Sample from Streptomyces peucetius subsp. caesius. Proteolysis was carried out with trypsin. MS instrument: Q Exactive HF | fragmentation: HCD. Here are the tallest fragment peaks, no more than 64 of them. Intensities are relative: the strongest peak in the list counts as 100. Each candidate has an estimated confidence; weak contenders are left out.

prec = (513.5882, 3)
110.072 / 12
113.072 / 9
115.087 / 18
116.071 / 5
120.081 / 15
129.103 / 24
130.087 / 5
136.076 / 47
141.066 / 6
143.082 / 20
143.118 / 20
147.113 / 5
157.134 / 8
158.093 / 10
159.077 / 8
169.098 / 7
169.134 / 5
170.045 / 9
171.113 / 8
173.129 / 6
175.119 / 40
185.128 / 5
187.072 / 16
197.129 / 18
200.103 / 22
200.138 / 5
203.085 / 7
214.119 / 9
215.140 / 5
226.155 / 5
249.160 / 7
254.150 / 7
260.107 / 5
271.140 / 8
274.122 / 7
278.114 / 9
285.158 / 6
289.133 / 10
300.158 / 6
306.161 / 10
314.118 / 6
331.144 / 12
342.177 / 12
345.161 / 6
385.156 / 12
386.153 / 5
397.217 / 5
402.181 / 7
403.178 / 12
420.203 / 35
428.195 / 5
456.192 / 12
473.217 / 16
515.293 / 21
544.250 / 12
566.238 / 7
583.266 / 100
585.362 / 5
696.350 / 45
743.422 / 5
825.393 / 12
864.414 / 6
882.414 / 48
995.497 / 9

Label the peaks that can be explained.
115.087 -> a(2), 136.076 -> immonium Y, 143.082 -> b(2), 143.118 -> int IG-28, 157.134 -> int AI-28, 158.093 -> y(1)-17, 159.077 -> int GE-28, 171.113 -> int IG, 175.119 -> y(1), 185.128 -> int AI, 187.072 -> int GE, 200.103 -> int AQ, 203.085 -> int MA, 214.119 -> b(3), 260.107 -> int QM, 271.140 -> int AAQ, 278.114 -> int YN, 289.133 -> y(2)-17, 300.158 -> int IGE, 306.161 -> y(2), 331.144 -> int AQM, 342.177 -> b(4), 402.181 -> int AAQM, 403.178 -> y(3)-17, 420.203 -> y(3), 456.192 -> b(5)-17, 473.217 -> b(5), 544.250 -> b(6), 566.238 -> y(4)-17, 583.266 -> y(4), 696.350 -> y(5), 825.393 -> y(6), 882.414 -> y(7), 995.497 -> y(8)

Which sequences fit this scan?
1. AAAQMAIGEIYNMR, 0.99

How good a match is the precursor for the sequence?
The mass error is +3.0 ppm, as the calculated m/z is 513.5866.

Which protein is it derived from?
Acyl-ACP desaturase (OGH68_32470, A0ABY6III7), residues 247 to 260.